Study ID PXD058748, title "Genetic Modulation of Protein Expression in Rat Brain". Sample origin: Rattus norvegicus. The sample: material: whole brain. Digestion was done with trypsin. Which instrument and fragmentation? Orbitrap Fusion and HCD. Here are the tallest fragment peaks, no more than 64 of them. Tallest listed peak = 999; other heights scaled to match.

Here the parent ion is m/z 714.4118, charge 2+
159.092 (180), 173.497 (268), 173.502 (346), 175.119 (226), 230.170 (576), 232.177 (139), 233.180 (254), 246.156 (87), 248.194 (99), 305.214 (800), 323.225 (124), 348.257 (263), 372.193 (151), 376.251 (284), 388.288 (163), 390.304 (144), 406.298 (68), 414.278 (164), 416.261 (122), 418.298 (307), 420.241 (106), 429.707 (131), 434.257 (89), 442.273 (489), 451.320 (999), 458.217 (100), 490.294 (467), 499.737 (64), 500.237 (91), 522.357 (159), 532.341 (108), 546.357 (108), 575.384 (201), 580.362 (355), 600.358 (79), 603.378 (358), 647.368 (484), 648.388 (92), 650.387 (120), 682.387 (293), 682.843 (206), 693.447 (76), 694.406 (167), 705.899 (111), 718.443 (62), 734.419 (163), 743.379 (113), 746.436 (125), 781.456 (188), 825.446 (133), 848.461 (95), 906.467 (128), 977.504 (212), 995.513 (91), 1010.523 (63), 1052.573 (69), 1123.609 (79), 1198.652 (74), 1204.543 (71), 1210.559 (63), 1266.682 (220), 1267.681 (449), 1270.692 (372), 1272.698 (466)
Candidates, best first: {"[+304.2071]-ANIMNEK[+304.2071]": 0.99}
Error: -0.6 ppm; Matched intensity: 35%; Bonds covered: 6 of 6; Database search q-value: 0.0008; Protein: Sodium-dependent neutral amino acid transporter SLC6A17 (Slc6a17, P31662); Protein positions: 359-365; Protein's organism: Rattus norvegicus; Observed mass: 1426.809 Da
Matched peaks:
m/z 451.320: y1
m/z 305.214: cleaved tag
m/z 490.294: b2
m/z 603.378: b3
m/z 580.362: y2
m/z 376.251: b1
m/z 348.257: a1
m/z 977.504: b6
m/z 575.384: a3
m/z 694.406: y3
m/z 734.419: b4
m/z 825.446: y4
m/z 705.899: parent-NH3++
m/z 848.461: b5
m/z 1052.573: y6